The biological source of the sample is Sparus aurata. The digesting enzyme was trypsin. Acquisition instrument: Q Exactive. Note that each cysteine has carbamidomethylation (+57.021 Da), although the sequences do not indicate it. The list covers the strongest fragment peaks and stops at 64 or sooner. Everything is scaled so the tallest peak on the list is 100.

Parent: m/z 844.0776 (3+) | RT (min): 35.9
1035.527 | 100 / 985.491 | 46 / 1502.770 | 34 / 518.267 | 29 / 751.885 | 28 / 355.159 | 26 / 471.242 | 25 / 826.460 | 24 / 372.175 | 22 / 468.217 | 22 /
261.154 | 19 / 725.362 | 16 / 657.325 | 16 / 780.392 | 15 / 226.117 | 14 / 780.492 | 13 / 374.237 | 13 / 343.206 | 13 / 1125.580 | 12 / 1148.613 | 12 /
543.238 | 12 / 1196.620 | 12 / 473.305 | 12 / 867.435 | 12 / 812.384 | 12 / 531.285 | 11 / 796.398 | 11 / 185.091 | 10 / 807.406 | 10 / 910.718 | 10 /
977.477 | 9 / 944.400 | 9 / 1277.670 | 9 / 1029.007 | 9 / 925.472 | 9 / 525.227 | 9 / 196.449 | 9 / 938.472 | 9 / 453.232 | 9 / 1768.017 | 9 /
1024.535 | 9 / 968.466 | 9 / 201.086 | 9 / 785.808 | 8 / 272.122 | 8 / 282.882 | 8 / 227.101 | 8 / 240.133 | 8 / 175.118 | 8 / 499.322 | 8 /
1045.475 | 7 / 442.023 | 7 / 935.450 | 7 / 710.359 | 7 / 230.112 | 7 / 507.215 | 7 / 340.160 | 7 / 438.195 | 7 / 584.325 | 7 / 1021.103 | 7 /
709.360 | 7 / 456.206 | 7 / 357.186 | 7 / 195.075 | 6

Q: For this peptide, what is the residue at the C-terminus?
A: R, that is, arginine.

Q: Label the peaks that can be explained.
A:
  175.118 y1
  343.206 y3
  531.285 y5
  725.362 y7
  796.398 y8
  867.435 y9
  938.472 y10
  1035.527 y11
  518.267 y11^2+
  1148.613 y12
  1502.770 y15
  751.885 y15^2+
  985.491 y19^2+
  1029.007 y20^2+
  272.122 b3
  807.406 y16-17^2+
  355.159 b4-18
  456.206 b5-18
  543.238 b6-18
  185.091 int SP
  201.086 int AE
  226.117 int PQ
  227.101 int PE
  240.133 int PAA
  340.160 int PQN
  468.217 int PQNQ

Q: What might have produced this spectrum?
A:
1) AAETTSPQNQPEQLPAAAGHSTPAR	99%

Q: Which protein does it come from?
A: Erythrocyte membrane protein band 4.1 like 3 (EPB41L3, A0A671VVM8), residues 25 to 49.

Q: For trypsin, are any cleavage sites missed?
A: None.